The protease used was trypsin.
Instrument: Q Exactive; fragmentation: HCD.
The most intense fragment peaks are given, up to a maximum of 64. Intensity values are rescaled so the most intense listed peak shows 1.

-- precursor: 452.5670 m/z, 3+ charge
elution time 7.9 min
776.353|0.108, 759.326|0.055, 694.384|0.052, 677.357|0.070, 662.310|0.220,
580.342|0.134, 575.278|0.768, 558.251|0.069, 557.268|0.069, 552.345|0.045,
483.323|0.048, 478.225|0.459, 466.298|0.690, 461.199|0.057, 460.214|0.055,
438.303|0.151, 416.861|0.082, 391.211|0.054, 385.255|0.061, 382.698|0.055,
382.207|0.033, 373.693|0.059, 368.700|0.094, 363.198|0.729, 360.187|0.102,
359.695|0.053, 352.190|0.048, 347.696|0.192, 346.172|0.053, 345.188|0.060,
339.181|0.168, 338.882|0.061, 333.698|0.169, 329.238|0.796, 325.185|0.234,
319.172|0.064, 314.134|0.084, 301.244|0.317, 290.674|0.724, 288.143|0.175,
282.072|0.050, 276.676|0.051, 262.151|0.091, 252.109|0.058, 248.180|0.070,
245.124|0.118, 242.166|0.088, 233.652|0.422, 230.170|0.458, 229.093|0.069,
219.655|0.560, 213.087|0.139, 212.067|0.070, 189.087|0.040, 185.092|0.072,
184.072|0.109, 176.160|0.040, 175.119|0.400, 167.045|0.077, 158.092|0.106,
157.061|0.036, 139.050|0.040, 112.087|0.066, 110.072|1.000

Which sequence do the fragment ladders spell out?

Precursor (3+) at m/z 452.5670: neutral mass 1354.679 Da.

y ions, from the C-terminus, starting at water plus a proton (19.018):
y1 175.119: +156.101 = R
y2 262.151: +87.032 = S
y3 363.198: +101.047 = T
y4 478.225: +115.027 = D
y5 575.278: +97.053 = P
y6 662.310: +87.032 = S
y7 776.353: +114.043 = N
The gap from the last y ion to the whole peptide (MH+) is 579.33, which corresponds to a gap that this step does not resolve

Reading the b ions from the N-terminus, with a proton (1.007) as the start:
b1 329.238: +328.231 = V with the terminal +229.16
b2 466.298: +137.060 = H
b3 580.342: +114.044 = N
b4 694.384: +114.042 = N

The matched peptide reads (tmt)-VHNNSPDTSR and has a calculated mass of 1354.679 Da.

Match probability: 99%
Peak identities: [(175.119, "y1"), (262.151, "y2"), (363.198, "y3"), (478.225, "y4"), (575.278, "y5"), (288.143, "y5 2+"), (662.310, "y6"), (776.353, "y7"), (329.238, "b1"), (466.298, "b2"), (233.652, "b2 2+"), (580.342, "b3"), (290.674, "b3 2+"), (694.384, "b4"), (347.696, "b4 2+"), (391.211, "b5 2+"), (158.092, "y1-NH3"), (245.124, "y2-NH3"), (345.188, "y3-H2O"), (346.172, "y3-NH3"), (460.214, "y4-H2O"), (461.199, "y4-NH3"), (557.268, "y5-H2O"), (558.251, "y5-NH3"), (759.326, "y7-NH3"), (677.357, "b4-NH3"), (339.181, "b4-NH3 2+"), (382.207, "b5-H2O 2+"), (382.698, "b5-NH3 2+"), (301.244, "a1"), (438.303, "a2"), (552.345, "a3"), (185.092, "int SP"), (189.087, "int TS"), (213.087, "int PD"), (229.093, "int NN"), (252.109, "int HN"), (314.134, "int PDT"), (110.072, "immonium H"), (112.087, "immonium R-NH3"), (230.170, "cleaved tag")]